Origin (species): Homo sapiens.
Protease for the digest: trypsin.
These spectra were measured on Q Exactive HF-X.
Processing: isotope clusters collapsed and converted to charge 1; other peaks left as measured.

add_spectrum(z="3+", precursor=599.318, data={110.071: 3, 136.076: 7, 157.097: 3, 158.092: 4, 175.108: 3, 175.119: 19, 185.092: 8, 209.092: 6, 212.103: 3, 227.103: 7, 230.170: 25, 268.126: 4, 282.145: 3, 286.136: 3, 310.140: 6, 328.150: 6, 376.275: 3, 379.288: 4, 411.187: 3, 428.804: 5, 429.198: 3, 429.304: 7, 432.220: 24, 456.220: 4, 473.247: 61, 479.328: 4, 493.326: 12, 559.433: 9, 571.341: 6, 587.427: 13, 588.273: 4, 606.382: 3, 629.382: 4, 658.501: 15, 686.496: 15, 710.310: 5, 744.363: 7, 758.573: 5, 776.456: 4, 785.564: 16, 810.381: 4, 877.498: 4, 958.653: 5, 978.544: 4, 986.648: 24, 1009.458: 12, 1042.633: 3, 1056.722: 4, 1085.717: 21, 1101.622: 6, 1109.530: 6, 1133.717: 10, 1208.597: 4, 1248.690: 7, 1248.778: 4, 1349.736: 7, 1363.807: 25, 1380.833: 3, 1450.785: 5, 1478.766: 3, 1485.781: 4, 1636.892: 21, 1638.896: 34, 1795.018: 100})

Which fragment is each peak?
175.12,y1 +R
473.25,y4 +PNS
588.27,y5 +D
744.36,y7 +GV
1101.62,y8 +K(+229.16)
1248.69,y9 +F
1349.74,y10 +T
1450.79,y11 +T
158.09,y1-NH3
456.22,y4-NH3
227.10,b2-H2O
328.15,b3-H2O
429.20,b4-H2O
606.38,internal TFK(+229.16)
629.38,internal K(+229.16)GVD
230.17,tag ion

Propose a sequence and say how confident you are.
(+42.01)-TTTTTFK(+229.16)GVDPNSR (confidence 99%)

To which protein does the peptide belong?
Jupiter microtubule associated homolog 1 (JPT1, Q9UK76), residues 2 to 15.

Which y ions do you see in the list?
y1, y4, y5, y7, y8, y9, y10 and y11.

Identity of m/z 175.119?
m/z 175.119 is y1: the last residue (R), charge 1+.

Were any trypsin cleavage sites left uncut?
Yes, 1: after K7.